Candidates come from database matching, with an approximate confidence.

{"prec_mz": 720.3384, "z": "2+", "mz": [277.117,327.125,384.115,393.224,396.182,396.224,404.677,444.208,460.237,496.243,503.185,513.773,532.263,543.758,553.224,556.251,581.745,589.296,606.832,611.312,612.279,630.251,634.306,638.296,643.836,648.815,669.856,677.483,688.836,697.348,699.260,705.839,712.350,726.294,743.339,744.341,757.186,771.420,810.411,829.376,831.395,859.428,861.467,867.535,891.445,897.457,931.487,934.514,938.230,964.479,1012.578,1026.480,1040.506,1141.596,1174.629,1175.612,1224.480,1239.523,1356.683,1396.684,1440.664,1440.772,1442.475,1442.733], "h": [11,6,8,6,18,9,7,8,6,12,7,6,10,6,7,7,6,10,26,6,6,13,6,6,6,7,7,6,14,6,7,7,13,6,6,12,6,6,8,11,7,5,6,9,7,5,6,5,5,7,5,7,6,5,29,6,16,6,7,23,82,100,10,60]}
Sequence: DGNNTQLSK[hydroxyisobutyryl]TEF, about even, 40% or anything else, about even, 60%
Annotation:
* 277.117 = y_2-H2O
* 384.115 = b_4-NH3
* 396.182 = y_3
* 630.251 = b_6
* 634.306 = y_10++
* 697.348 = y_5
* 726.294 = b_7-NH3
* 743.339 = b_7
* 810.411 = y_6
* 1026.480 = b_9-H2O

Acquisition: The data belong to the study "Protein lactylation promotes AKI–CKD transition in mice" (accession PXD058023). The biological material was derived from Mus musculus. Conditions of this sample: material: kidney. Proteins were subjected to digestion with trypsin. Recorded on timsTOF Pro. These are deconvoluted peaks, so an ion of higher charge, the precursor included, can appear at its 1+ m/z.